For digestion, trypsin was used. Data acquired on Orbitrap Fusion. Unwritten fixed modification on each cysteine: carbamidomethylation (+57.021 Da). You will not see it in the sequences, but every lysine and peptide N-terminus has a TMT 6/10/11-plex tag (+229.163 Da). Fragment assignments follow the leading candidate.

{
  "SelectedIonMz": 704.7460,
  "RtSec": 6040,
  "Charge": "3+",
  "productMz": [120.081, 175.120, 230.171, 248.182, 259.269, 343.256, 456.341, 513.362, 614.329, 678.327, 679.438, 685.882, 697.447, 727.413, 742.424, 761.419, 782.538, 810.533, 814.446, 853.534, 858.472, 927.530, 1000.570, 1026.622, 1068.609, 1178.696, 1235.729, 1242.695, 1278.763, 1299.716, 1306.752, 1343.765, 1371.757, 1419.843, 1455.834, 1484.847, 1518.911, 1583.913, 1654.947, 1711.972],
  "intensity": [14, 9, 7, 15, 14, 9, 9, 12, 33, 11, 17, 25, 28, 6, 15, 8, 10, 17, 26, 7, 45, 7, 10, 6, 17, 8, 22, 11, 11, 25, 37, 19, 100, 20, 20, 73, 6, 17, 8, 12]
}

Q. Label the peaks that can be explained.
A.
120.081: F immonium
175.120: y(1)
230.171: cleaved tag
343.256: b(1)
456.341: b(2)
513.362: b(3)
679.438: b(5)-H2O
697.447: b(5)
761.419: y(7)
782.538: a(6)
810.533: b(6)
858.472: y(8)
1026.622: b(8)-H2O
1068.609: y(10)

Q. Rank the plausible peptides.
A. ILGPSIFSPLPGTISVER
Certainty: confident, 99%

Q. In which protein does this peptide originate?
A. Dihydrolipoyl dehydrogenase (bfmBC, P54533), residues 116 to 133.

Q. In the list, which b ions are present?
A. b1, b2, b3, b5 and b6.

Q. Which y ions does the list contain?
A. y1, y7, y8 and y10.